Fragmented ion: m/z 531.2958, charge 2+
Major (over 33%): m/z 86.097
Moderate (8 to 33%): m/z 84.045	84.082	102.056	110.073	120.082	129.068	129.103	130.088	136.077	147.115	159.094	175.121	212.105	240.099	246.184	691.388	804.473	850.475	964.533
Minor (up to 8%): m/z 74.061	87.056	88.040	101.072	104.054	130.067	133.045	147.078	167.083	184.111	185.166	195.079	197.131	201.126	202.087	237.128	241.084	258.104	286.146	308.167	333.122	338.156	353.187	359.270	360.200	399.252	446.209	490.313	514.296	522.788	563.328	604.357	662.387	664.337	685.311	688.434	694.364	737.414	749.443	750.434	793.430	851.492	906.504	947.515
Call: EQLSNMIVK - 99%
Mods: none | Elemental formula: C45H80N12O15S | Mass error: +17.3 ppm | Share of listed intensity explained: 53% | Protein match: Transforming growth factor beta-2 proprotein (TGFB2, P61812) | Residues: 401-409
Peak assignments: 84.045 (Imm-E-H2O), 84.082 (Imm-K-NH3), 86.097 (Imm-L/I), 87.056 (Imm-N), 101.072 (Imm-Q), 102.056 (a(1)), 104.054 (Imm-M), 129.103 (y(1)-H2O), 130.088 (y(1)-NH3), 147.115 (y(1)), 201.126 (int. LS), 202.087 (int. SN), 240.099 (b(2)-H2O), 241.084 (b(2)-NH3), 246.184 (y(2)), 353.187 (b(3)-H2O), 359.270 (y(3)), 490.313 (y(4)), 604.357 (y(5)), 685.311 (b(6)-H2O), 691.388 (y(6)), 804.473 (y(7))

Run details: In terms of species, the sample is from Homo sapiens. Sample conditions: strain: HK-2; material: cells. Digestion protease: trypsin. Fragmentation by HCD; spectra measured on Q Exactive.